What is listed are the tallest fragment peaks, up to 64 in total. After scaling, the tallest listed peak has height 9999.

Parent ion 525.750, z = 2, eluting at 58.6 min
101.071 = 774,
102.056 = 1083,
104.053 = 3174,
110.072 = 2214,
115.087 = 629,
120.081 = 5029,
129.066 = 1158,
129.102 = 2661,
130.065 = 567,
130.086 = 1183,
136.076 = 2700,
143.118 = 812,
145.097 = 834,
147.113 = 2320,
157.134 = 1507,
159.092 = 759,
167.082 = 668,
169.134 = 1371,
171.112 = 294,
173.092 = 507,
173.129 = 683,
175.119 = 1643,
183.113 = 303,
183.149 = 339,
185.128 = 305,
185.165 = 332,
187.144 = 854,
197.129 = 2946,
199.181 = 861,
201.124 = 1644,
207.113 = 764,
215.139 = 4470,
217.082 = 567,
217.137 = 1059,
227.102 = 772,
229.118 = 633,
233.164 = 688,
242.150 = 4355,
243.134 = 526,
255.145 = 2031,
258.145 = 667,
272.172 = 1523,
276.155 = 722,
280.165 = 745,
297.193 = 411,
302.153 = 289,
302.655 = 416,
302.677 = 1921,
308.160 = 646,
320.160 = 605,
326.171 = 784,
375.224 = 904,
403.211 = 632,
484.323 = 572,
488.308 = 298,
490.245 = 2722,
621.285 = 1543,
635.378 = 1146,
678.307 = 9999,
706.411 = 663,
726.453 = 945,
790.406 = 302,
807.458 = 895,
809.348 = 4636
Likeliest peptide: AGLMGMAM(ox)PR (prob. 0.80) or AGLMGM(ox)AMPR (prob. 0.20)
Fragment annotation (first sequence): {"a2": 101.071, "imm M": 104.053, "b2": 129.066, "y1": 175.119, "b3": 242.150, "y2-NH3": 255.145, "y2": 272.172, "int GLM": 302.153, "y4": 490.245, "y5": 621.285, "y6": 678.307, "y7": 809.348}

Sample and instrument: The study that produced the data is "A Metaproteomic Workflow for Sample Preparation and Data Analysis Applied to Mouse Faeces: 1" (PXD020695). The sample: organism: mouse gut metagenome; material: faeces. The proteins were cleaved with trypsin. The peptide ions were fragmented by HCD; the mass spectrometer was Q Exactive HF.